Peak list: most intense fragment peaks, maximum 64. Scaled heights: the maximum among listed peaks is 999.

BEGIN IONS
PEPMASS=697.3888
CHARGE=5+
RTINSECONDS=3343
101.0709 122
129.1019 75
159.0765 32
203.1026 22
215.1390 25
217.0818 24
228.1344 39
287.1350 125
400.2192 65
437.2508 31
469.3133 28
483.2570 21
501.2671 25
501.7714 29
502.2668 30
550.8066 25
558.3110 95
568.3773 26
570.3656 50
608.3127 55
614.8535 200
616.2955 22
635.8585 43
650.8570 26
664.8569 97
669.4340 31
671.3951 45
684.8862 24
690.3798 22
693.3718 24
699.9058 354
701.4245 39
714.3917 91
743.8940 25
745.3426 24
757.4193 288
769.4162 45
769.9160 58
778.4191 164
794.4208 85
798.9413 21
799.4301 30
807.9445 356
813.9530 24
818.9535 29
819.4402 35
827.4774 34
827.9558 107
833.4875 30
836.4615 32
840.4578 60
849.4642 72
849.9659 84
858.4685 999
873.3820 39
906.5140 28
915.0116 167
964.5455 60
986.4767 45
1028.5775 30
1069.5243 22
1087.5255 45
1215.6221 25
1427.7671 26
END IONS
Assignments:
mz,ion
437.2508,y7 2+
501.7714,y8 2+ +E
558.3110,y9 2+ +I
614.8535,y10 2+ +L
671.3951,y11 2+ +I
699.9058,y12 2+ +G
757.4193,y13 2+ +D
807.9445,y14 2+ +T
858.4685,y15 2+ +T
915.0116,y16 2+ +I
964.5455,y17 2+ +V
1028.5775,y18 2+ +Q
159.0765,b2 +TG
287.1350,b3 +Q
400.2192,b4 +L
501.2671,b5 +T
616.2955,b6 +D
745.3426,b7 +E
986.4767,b9 +QL
1087.5255,b10 +T
1215.6221,b11 +K
608.3127,b11 2+
664.8569,b12 2+ +I
1427.7671,b13 +V
714.3917,b13 2+
778.4191,b14 2+ +Q
827.9558,b15 2+ +V
129.1019,y1-H2O
798.9413,y14-H2O 2+
849.4642,y15-H2O 2+
483.2570,b5-H2O
1069.5243,b10-H2O
769.4162,b14-H2O 2+
818.9535,b15-H2O 2+
819.4402,b15-NH3 2+
203.1026,internal TT
215.1390,internal LT
217.0818,internal TD
228.1344,internal VQ
469.3133,internal KIVQ
101.0709,imm Q
769.9160,b14-H2O 2+ iso1
849.9659,y15-H2O 2+ iso1
Assignment: TGQLTDEQLTKIVQVITTDGILIEGDLRREK (99%)
Modifications: none
Calculated monoisotopic mass: 3481.8992 Da
Backbone bonds with an ion: 22 of 30
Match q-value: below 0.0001
Protein: Small ribosomal subunit protein uS13 (rpsM, B2UNG5)
Organism: Akkermansia muciniphila
Precursor neutral mass: 3481.908 Da

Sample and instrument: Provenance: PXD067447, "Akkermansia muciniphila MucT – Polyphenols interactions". The origin of the sample is Akkermansia muciniphila ATCC BAA-835. Recorded for this sample: strain: MucT (ATCC BAA-835); material: cells; medium: basal medium; treatment: vehicle control; time: 12 h. The digest was prepared with trypsin. Fragmentation by HCD; spectra measured on Orbitrap Exploris 480.